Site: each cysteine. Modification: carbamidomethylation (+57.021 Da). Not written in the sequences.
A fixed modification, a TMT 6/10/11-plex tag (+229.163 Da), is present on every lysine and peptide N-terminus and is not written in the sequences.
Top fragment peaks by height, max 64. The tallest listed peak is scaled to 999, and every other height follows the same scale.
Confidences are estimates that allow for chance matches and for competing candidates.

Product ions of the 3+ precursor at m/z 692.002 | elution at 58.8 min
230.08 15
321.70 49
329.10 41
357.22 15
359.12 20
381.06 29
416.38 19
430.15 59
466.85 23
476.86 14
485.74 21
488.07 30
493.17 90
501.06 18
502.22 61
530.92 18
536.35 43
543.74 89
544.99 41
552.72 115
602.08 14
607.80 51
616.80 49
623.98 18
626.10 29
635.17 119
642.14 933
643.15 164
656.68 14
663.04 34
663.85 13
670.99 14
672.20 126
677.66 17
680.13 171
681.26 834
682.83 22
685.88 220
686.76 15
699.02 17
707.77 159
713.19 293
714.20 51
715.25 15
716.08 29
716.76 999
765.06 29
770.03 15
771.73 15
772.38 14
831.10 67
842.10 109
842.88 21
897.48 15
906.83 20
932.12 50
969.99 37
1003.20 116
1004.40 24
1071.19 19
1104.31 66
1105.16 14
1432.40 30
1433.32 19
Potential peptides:
1) LCCPATATQEAPGPESR: near certain
PTMs: only the fixed ones; Elemental formula: C82[13C]4H141N24[15N]O30S2; Calculated monoisotopic mass: 2072.9822 Da; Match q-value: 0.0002; Neutral mass: 2072.984 Da
Explained peaks:
716.76: b11++
642.14: y6
681.26: b10++
713.19: y7
685.88: precursor-H2O+++
643.15: y6 13C
707.77: b11-H2O++
672.20: b10-H2O++
635.17: a3
1003.20: b7
552.72: b8++
842.10: y8 or b14++
543.74: b8-H2O++
831.10: b5
1104.31: b8
714.20: y7 13C
932.12: b6
321.70: y6++
616.80: b9++
536.35: y10++
663.04: b3
488.07: y4
1432.40: b11
765.06: b12++
1004.40: b7 13C
485.74: y9++
1433.32: b11 13C
1105.16: b8 13C
663.85: b3 13C

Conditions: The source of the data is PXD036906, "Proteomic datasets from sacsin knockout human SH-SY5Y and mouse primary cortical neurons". Origin (species): Mus musculus. Proteins were proteolysed with trypsin. These are CID spectra. The fragment scans are low resolution (about ±0.5 m/z).